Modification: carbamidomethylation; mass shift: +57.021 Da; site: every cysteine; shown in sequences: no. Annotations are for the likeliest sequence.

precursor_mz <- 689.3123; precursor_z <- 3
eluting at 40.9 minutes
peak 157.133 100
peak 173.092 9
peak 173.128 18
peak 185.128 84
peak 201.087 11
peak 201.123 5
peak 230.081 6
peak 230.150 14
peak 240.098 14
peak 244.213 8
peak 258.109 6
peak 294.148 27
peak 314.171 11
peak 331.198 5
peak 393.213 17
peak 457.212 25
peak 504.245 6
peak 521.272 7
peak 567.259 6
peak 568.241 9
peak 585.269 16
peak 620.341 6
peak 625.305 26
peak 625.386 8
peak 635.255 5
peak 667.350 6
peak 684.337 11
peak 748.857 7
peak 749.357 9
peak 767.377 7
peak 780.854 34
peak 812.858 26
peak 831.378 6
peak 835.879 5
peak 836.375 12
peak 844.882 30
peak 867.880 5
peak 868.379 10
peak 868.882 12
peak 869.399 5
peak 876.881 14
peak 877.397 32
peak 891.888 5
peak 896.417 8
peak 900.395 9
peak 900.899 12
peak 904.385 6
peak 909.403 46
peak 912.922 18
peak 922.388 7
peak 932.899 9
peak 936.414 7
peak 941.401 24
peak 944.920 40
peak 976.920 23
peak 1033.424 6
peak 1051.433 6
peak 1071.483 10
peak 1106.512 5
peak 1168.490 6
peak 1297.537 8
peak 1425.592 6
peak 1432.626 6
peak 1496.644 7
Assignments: 294.148: y2 +M[Oxidation]K, 457.212: y3 +Y, 585.269: y4 +Q, 684.337: y5 +V, 831.378: y6 +M[Oxidation], 812.858: y12^2, 876.881: y13^2 +Q, 941.401: y14^2 +E, 976.920: y15^2 +A, 185.128: b2 +LA, 314.171: b3 +E, 1106.512: b9, 230.150: y2-CH4SO, 393.213: y3-CH4SO, 521.272: y4-CH4SO, 567.259: y4-H2O, 568.241: y4-NH3, 620.341: y5-CH4SO, 767.377: y6-CH4SO, 896.417: y7-CH4SO, 780.854: y12-CH4SO^2, 844.882: y13-CH4SO^2, 867.880: y13-H2O^2, 909.403: y14-CH4SO^2, 932.899: y14-NH3^2, 944.920: y15-CH4SO^2, 157.133: a2, 173.092: internal-AE-CO, 201.087: internal-AE, 240.098: internal-EQ-H2O, 258.109: internal-EQ, 868.379: y13-H2O^2 M+1, 868.882: y13-H2O^2 M+2
Matches:
- LAEQSERYEEM[Oxidation]VQYM[Oxidation]K, secure, 99%
Elemental formula: C87H136N22O32S2 | Monoisotopic mass: 2064.9132 Da | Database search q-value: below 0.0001 | From protein: 14-3-3 protein 2 (EHI_098280, P42649) | Observed mass: 2064.915 Da | Order taken from the database: S5-E9, M15-K16

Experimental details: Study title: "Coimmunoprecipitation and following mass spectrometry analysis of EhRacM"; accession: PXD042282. Sample organism: Entamoeba histolytica HM-1:IMSS. Sample conditions: strain: HM-1:IMSS; material: trophozoites; genotype: empty vector (pEhEx-HA mock); treatment: DSP crosslinking; medium: BIS medium; extract: anti-HA co-immunoprecipitation eluate. For digestion, trypsin was used. Measurements were performed with Orbitrap Fusion Lumos as the instrument.